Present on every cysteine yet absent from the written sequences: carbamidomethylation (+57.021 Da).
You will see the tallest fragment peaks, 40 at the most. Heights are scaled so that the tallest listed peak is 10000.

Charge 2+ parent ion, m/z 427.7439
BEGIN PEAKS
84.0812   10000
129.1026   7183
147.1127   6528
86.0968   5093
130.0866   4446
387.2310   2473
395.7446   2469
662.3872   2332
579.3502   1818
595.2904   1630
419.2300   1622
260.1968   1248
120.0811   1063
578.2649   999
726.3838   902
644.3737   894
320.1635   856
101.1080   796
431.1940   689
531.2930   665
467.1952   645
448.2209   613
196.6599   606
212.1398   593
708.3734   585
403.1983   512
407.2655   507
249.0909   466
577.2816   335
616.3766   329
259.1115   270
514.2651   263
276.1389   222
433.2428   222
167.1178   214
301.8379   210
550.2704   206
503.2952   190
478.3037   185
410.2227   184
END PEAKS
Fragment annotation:
y1 +K 147.1127
y2 +I 260.1968
y3 +F 407.2655
y4 +A 478.3037
y5 +T 579.3502
y6 +M(+15.99) 726.3838
b2 +KM(+15.99) 276.1389
b4 +TA 448.2209
b5 +F 595.2904
b6 +I 708.3734
y1-H2O 129.1026
y1-NH3 130.0866
y6-CH4SO 662.3872
b2-CH4SO 212.1398
b2-NH3 259.1115
b4-NH3 431.1940
b5-CH4SO 531.2930
b5-H2O 577.2816
b5-NH3 578.2649
b6-CH4SO 644.3737
a1 101.1080
precursor-CH4SO²⁺ 395.7446
precursor-NH3²⁺ 419.2300
internal-M(+15.99)T 249.0909
internal-TAFI 433.2428
internal-M(+15.99)TAF 467.1952
imm K-NH3 84.0812
imm L/I 86.0968
imm F 120.0811
Top candidate: KM(+15.99)TAFIK
Est. probability: 99%
Mods: oxidation on M2 | Theoretical neutral mass: 853.4732 Da | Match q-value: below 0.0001 | From protein: Vacuolar ATP synthase subunit E (SMACR_05215, A0A8S8ZQT9) | Location: 18-24 | Residues whose order the peaks leave open: none

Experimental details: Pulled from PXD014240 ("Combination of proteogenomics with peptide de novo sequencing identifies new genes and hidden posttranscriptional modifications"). In terms of species, the sample is from Sordaria macrospora. Sample details: strain: R19027 (wild type); genotype: wild type; genome: PRJNA391581; material: mycelium; time: 7 days; medium: BMM liquid medium; method: trypsin digestion, pH 8. Enzyme: trypsin.